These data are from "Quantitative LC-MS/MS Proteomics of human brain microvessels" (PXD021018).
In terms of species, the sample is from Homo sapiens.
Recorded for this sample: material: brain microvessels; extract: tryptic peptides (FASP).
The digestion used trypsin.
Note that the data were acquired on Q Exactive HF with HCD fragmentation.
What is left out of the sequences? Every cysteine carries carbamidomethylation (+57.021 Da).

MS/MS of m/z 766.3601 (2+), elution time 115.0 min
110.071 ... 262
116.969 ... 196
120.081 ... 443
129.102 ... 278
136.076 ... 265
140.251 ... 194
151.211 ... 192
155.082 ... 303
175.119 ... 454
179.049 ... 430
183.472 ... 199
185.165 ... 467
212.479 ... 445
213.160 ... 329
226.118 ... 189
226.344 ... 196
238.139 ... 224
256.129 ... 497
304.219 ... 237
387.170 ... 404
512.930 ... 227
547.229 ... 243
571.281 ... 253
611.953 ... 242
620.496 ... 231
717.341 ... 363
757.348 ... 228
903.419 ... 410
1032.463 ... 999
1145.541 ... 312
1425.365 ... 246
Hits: {"PGTMIEWGNNWAR": "very high"}
Theoretical neutral mass: 1530.7038 Da
Matched intensity: 40%
Backbone bonds with an ion: 7 of 12
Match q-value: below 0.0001
Protein match: Protein NipSnap homolog 1 (NIPSNAP1, Q9BPW8)
Residues: 194-206
Organism: Homo sapiens
Measured neutral mass: 1530.706 Da
Residues whose order the peaks leave open: P1-G2, G8-A12
Peak labels:
110.071 ... 262 none
116.969 ... 196 none
120.081 ... 443 none
129.102 ... 278 none
136.076 ... 265 none
140.251 ... 194 none
151.211 ... 192 none
155.082 ... 303 b2
175.119 ... 454 y1
179.049 ... 430 none
183.472 ... 199 none
185.165 ... 467 none
212.479 ... 445 none
213.160 ... 329 none
226.118 ... 189 none
226.344 ... 196 none
238.139 ... 224 none
256.129 ... 497 b3
304.219 ... 237 none
387.170 ... 404 b4
512.930 ... 227 none
547.229 ... 243 none
571.281 ... 253 none
611.953 ... 242 none
620.496 ... 231 none
717.341 ... 363 y6
757.348 ... 228 parent-H2O 2+
903.419 ... 410 y7
1032.463 ... 999 y8
1145.541 ... 312 y9
1425.365 ... 246 none